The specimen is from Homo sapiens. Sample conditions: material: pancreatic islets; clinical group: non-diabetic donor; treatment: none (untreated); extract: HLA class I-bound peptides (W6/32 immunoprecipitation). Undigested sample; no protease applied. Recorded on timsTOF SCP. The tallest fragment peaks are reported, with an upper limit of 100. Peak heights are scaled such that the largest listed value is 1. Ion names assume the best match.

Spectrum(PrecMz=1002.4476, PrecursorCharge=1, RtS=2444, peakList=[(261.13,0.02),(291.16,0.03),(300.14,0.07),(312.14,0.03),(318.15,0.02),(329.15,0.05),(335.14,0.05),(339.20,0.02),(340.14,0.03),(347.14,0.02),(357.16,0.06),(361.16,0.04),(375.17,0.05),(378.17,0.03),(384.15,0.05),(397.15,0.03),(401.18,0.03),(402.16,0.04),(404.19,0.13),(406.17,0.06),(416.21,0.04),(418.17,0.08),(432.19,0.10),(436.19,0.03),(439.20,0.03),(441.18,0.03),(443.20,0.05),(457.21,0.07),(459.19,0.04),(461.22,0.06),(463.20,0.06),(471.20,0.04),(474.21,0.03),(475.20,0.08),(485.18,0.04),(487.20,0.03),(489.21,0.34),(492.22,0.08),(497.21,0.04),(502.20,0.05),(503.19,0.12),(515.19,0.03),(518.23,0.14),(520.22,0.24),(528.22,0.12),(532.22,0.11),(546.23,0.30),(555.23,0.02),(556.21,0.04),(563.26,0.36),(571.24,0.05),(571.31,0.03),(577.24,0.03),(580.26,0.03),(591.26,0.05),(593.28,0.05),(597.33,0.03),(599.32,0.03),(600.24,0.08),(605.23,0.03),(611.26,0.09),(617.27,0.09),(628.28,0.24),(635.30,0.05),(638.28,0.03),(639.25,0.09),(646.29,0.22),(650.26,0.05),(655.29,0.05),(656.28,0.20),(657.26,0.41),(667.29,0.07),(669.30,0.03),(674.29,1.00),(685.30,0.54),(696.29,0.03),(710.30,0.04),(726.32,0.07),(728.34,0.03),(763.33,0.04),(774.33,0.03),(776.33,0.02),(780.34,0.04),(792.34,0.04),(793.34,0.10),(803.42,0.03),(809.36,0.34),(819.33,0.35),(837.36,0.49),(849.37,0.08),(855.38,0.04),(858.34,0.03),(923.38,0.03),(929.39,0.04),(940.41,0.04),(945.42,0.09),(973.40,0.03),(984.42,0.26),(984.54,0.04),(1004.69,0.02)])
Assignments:
ion	m/z
y2 +YF	329.15
y3 +Q	457.21
y5 +GG	571.24
y6 +G	628.28
y7 +G	685.30
y9 +PY	945.42
b3 +GPY	318.15
b4 +G	375.17
b5 +G	432.19
b6 +G	489.21
b7 +G	546.23
b8 +Q	674.29
b9 +Y	837.36
y3-H2O	439.20
b6-H2O	471.20
b7-H2O	528.22
b8-H2O	656.28
b8-NH3	657.26
a5	404.19
a6	461.22
a7	518.23
a8	646.29
a9	809.36
prec-H2O	984.42
internal PY	261.13
internal GGGQ	300.14
internal YGGG	335.14
internal GGQY	406.17
Peptide: GPYGGGGQYF [near certain]
Monoisotopic mass: 1001.4243 Da; Precursor error: +16.0 ppm; Share of listed intensity explained: 57%; Backbone bonds with an ion: 8 of 9; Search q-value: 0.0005; Measured neutral mass: 1001.440 Da; Stretches of unproven order: P2-Y3